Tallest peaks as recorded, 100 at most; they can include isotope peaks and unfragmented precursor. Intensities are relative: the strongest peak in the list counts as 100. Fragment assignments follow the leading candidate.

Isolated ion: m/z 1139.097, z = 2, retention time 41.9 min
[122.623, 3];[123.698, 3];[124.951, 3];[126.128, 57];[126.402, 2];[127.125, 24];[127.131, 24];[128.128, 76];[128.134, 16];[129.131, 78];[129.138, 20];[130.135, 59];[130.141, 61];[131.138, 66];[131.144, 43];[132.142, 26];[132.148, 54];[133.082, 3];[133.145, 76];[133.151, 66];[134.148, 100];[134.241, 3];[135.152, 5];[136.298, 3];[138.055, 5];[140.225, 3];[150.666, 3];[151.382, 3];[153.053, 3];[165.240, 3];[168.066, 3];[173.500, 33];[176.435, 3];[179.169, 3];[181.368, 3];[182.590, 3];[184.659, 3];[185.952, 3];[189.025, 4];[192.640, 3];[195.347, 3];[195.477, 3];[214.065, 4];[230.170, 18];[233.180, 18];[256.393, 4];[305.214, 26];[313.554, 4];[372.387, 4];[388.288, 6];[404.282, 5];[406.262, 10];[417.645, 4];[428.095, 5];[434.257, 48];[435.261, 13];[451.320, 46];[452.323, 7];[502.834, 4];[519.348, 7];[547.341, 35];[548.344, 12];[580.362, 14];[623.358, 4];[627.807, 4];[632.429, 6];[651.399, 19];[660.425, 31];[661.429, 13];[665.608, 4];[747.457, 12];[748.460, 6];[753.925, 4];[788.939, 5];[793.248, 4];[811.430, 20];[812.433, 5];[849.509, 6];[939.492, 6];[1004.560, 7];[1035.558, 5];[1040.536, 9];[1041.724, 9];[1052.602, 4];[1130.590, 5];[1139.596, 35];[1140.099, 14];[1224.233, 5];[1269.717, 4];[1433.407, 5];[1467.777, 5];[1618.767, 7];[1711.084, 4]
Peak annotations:
y1 +K(+304.21) 451.320
y2 +E 580.362
y3 +A 651.399
y4 +C(+57.02) 811.430
y5 +Q 939.492
y6 +T 1040.536
b1 +(+304.21)-E 434.257
b2 +L 547.341
b3 +L 660.425
b4 +S 747.457
b7-H2O 1004.560
a1 406.262
a2 519.348
a3 632.429
precursor-NH3 2+ 1130.590
tag ion 305.214
reporter ion 126.128
reporter ion 127.125
reporter ion 127.131
reporter ion 128.128
reporter ion 128.134
reporter ion 129.131
reporter ion 129.138
reporter ion 130.135
reporter ion 130.141
reporter ion 131.138
reporter ion 131.144
reporter ion 132.142
reporter ion 132.148
reporter ion 133.145
reporter ion 133.151
reporter ion 134.148
reporter ion 135.152
b1 13C 435.261
y1 13C 452.323
b2 13C 548.344
b3 13C 661.429
b4 13C 748.460
y4 13C 812.433
Candidates:
1. (+304.21)-ELLSTSSSQTQC(+57.02)AEK(+304.21) (confident)
Modifications: a TMTpro tag on the N-terminus, carbamidomethylation on C12 and a TMTpro tag on K15; Chemical formula: C82[13C]14H163N21[15N]4O35S; Theoretical neutral mass: 2276.1815 Da; Organism: Rattus norvegicus; Neutral mass: 2276.179 Da

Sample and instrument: Biological source: Rattus norvegicus. Experimental condition: material: whole brain. The digesting enzyme was trypsin. How were the spectra acquired? On Orbitrap Fusion, using HCD.